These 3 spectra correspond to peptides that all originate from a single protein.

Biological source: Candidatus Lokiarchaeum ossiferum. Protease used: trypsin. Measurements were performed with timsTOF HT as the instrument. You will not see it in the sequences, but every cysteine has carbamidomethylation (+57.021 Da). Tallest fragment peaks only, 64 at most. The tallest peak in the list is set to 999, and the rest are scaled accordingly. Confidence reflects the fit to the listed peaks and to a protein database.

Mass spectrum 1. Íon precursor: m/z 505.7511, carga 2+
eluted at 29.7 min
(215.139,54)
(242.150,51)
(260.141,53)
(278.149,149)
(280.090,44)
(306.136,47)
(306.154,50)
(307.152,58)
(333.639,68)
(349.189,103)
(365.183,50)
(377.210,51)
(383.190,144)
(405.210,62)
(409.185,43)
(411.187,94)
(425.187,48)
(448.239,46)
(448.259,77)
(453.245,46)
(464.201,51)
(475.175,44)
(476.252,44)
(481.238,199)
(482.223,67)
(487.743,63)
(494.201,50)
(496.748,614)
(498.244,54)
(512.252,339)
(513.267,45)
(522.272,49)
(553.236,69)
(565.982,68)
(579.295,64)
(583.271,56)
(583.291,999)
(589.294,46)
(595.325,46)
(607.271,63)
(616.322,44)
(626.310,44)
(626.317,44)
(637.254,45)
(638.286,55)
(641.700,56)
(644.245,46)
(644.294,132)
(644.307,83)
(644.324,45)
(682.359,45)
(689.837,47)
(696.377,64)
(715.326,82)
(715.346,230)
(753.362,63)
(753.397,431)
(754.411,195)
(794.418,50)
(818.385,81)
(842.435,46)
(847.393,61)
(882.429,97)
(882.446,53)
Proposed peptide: QEGLAYAMK
How sure: 99%
Peak assignments:
m/z 583.291: y5
m/z 496.748: p-H2O 2+
m/z 753.397: y7
m/z 512.252: y4
m/z 715.346: b7-H2O
m/z 481.238: b5-H2O
m/z 278.149: y2
m/z 349.189: y3
m/z 411.187: b4-NH3
m/z 644.307: b6-H2O
m/z 482.223: b5-NH3
m/z 696.377: y6
m/z 405.210: int. GLAY
m/z 260.141: y2-H2O
m/z 882.446: y8
m/z 242.150: int. GLA

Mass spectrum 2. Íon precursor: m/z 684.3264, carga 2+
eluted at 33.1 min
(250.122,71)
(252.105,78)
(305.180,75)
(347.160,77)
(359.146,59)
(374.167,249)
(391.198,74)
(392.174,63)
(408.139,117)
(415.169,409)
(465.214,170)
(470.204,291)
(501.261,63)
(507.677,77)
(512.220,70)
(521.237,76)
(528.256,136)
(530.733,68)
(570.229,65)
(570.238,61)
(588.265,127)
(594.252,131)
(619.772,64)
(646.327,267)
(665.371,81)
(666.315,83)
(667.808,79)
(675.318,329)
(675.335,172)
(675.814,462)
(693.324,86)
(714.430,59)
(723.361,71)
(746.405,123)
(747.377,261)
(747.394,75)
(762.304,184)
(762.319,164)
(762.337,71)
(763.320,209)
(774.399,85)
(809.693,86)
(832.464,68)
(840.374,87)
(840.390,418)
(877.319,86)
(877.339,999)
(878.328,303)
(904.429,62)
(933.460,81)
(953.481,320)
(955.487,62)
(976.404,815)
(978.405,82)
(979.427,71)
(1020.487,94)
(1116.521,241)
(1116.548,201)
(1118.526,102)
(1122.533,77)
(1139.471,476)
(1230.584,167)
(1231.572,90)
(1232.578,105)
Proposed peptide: HNYLFVECSAK
How sure: 99%
Peak assignments:
m/z 675.814: p-NH3 2+
m/z 840.390: y7
m/z 415.169: b3
m/z 675.318: b5
m/z 953.481: y8
m/z 1116.548: y9
m/z 465.214: y4
m/z 1230.584: y10
m/z 528.256: b4
m/z 594.252: y5
m/z 693.324: y6
m/z 774.399: b6
m/z 252.105: b2
m/z 347.160: y6 2+
m/z 305.180: y3
m/z 391.198: int. NYL
Apparently also in the isolation window: EVYVDYEYCK (2+), giving y3 470.204, y6 877.339, y7 976.404, y8 1139.471

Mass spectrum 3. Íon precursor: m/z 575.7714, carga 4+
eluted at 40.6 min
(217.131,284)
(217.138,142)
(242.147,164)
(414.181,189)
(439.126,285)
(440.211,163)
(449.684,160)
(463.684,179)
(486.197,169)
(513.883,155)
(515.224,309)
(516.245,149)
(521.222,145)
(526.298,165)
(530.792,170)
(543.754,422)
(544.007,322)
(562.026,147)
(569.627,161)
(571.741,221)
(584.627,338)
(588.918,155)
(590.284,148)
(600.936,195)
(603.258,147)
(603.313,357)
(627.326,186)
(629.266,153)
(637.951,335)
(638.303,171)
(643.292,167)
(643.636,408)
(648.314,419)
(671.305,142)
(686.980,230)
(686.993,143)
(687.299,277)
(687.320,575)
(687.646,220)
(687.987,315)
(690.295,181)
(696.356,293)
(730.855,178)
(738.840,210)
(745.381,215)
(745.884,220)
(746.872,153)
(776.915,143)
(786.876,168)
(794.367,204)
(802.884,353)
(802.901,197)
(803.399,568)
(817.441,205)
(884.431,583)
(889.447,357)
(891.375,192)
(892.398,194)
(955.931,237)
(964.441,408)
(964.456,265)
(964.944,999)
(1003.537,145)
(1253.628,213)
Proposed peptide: GALMCYDVHNHLSFEHLEK
How sure: 99%
Peak assignments:
m/z 884.431: y14 2+
m/z 543.754: y17 4+
m/z 964.441: y15 2+
m/z 889.447: y7
m/z 637.951: b16 3+
m/z 544.007: y17 4+ iso1
m/z 515.224: b9-H2O 2+
m/z 439.126: int. CYD
m/z 955.931: y15-NH3 2+
m/z 686.980: y16 3+
m/z 745.884: y12 2+ iso1
m/z 745.381: y12 2+
m/z 1253.628: y10
m/z 794.367: y13-NH3 2+
m/z 802.901: y13 2+
m/z 414.181: int. FEH
m/z 627.326: y10 2+
m/z 638.303: y5-NH3
m/z 643.292: y15 3+
m/z 526.298: y4
m/z 242.147: b3

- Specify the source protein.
  GTP-binding protein (NEF87_002033, A0ABY6HQG9).

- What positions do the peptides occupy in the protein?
  GALMCYDVHNHLSFEHLEK (226-244), QEGLAYAMK (274-282), HNYLFVECSAK (283-293).

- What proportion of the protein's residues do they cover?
  39 of 317 residues; coverage 12%.